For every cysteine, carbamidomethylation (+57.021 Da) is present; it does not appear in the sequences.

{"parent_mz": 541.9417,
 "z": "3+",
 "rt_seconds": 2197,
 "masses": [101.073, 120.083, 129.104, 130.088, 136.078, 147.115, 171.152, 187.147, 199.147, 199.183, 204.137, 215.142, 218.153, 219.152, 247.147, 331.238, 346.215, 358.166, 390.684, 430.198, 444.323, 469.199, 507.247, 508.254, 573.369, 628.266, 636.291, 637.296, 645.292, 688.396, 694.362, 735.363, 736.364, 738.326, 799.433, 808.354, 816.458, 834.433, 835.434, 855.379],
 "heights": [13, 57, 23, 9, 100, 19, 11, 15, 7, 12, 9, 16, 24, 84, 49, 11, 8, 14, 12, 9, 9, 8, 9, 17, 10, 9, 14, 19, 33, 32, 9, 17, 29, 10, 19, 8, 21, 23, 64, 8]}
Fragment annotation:
136.078,Imm-Y
645.292,b6
688.396,y6
218.153,y2
129.104,y1-H2O
816.458,y7
147.115,y1
799.433,y7-NH3
508.254,y13^3
358.166,int. DEL
101.073,Imm-Q
331.238,y3
573.369,y5
430.198,int. KDDA
628.266,b6-NH3
444.323,y4
130.088,y1-NH3
808.354,b7
First choice: TNKDDAYQDELIAK
Confidence: secure, 99%
Share of listed intensity explained: 44%; Bond coverage: 9 of 13; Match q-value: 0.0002; Species: Carnobacterium maltaromaticum; Neutral mass: 1622.803 Da; Residues the ladder does not order: N2-A6

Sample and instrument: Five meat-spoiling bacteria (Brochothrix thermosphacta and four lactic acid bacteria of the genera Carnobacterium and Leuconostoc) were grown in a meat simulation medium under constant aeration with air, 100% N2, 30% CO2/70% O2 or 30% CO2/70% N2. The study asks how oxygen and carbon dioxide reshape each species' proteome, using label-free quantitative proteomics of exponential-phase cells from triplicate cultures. Sample details: material: bacterial cells; medium: meat simulation medium; time: exponential growth phase. The digesting enzyme was trypsin. Peptides were fragmented with HCD and the spectra were recorded on Q Exactive HF-X.